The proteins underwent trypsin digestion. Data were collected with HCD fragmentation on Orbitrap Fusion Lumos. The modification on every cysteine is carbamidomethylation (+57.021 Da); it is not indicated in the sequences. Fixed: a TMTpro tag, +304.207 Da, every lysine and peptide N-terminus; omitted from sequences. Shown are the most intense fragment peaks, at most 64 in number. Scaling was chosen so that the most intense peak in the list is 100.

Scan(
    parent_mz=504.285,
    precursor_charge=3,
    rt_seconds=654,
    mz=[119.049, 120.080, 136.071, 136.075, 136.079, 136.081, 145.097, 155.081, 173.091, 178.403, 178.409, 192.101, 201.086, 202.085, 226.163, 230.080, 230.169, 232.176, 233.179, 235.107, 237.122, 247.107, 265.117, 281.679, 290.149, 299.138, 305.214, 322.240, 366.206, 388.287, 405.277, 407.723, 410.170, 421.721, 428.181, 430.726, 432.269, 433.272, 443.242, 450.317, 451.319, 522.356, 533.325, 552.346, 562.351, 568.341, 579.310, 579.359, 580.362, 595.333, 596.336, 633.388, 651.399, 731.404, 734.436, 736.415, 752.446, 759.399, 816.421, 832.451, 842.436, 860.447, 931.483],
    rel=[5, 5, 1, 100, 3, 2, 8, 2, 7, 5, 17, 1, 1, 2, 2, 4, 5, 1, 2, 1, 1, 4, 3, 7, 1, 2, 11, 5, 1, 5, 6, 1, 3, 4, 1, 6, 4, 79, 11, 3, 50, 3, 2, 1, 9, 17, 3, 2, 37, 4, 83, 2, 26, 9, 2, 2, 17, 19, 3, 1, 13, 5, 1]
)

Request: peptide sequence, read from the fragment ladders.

The precursor at m/z 504.285 with charge 3+ has a neutral mass of 1509.833 Da.

y series, C-terminal residue first, counted from water plus a proton (19.018):
y1 451.319: +432.301 = K(+304.21)
y2 580.362: +129.043 = E
y3 651.399: +71.037 = A
y4 752.446: +101.047 = T
Delta (MH+ - last y): 758.39 = a stretch of undetermined residues

From the N-terminus, the b series, with one proton (1.007) as its origin:
b1 433.272: +432.265 = Q with the terminal +304.21
b2 596.336: +163.064 = Y
b3 759.399: +163.063 = Y
b4 860.447: +101.048 = T
b5 931.483: +71.036 = A
From the last b ion to the whole peptide (MH+, less water): 561.35 = a gap that fits E + K(+304.21) (order open)

Peptide matched to the spectrum: QYYTAEK, computed mass 1509.832 Da.

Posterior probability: 0.99
Explained peaks: Y immonium 136.075 | internal-TA-CO 145.097 | internal-TA-H2O 155.081 | internal-TA 173.091 | internal-AE 201.086 | y1++ 226.163 | internal-YT-CO 237.122 | internal-YT-H2O 247.107 | internal-YT 265.117 | y2-H2O++ 281.679 | whole tag 305.214 | a1 405.277 | internal-YYT-H2O 410.170 | internal-YYT 428.181 | b1 433.272 | y1 451.319 | y2-H2O 562.351 | a2 568.341 | b2-NH3 579.310 | y2 580.362 | b2 596.336 | y3-H2O 633.388 | y3 651.399 | a3 731.404 | y4-H2O 734.436 | y4 752.446 | b3 759.399 | a4 832.451 | b4-H2O 842.436 | b4 860.447 | b5 931.483